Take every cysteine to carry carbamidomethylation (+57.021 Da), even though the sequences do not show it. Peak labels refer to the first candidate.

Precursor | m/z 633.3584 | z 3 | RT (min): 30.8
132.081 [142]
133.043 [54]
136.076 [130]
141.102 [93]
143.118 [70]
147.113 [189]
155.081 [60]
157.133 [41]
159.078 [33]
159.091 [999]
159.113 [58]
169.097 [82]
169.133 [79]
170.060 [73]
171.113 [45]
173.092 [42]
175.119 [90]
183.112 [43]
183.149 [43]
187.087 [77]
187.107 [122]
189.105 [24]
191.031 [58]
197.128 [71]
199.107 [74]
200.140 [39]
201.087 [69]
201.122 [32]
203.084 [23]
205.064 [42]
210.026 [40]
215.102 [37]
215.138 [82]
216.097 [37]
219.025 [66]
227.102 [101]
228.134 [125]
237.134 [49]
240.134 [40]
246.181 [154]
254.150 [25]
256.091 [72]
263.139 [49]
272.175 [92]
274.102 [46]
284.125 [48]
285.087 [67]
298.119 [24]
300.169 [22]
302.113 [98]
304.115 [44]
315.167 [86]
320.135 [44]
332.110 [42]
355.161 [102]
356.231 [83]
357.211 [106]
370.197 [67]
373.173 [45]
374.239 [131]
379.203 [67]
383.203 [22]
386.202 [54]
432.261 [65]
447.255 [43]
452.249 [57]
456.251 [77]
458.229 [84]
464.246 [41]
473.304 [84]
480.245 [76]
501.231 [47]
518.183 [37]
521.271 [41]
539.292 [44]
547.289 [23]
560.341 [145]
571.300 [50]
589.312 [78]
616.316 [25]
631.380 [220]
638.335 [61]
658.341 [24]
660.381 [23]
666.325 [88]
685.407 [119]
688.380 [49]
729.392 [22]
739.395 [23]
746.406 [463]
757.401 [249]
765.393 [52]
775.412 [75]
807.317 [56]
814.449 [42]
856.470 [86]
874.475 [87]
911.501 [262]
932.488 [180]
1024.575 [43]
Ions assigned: 147.113 is y1 | 159.091 is imm(W) | 237.134 is b2 | 246.181 is y2 | 254.150 is internal GPV | 284.125 is internal PEG | 379.203 is b8-H2O++ | 432.261 is y3 | 447.255 is y8-H2O++ | 456.251 is y8++ | 480.245 is internal PEGPV | 571.300 is b6-H2O | 589.312 is b6 | 660.381 is a7 | 666.325 is internal PEGPVW | 685.407 is y6 | 688.380 is b7 | 757.401 is b8-H2O | 775.412 is b8 | 814.449 is y7 | 856.470 is b9-H2O | 874.475 is b9 | 911.501 is y8 | 1024.575 is y9
First choice: VHGPPTVSVLPEGPVWVK, almost certain
Elemental formula: C90H140N22O23 | Calculated monoisotopic mass: 1897.0462 Da | Bond coverage: 11 of 17 | Source protein: Basement membrane-specific heparan sulfate proteoglycan core protein (HSPG2, P98160) | Position in protein: 3108-3125 | Taxon: Homo sapiens | Neutral mass: 1897.053 Da | Residues whose order the peaks leave open: V1-H2, G3-T6, G13-V15

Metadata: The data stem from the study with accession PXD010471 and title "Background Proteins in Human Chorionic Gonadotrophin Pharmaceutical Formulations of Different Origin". Source organism: Homo sapiens. Protease used: trypsin. How were the spectra acquired? On Q Exactive, using HCD.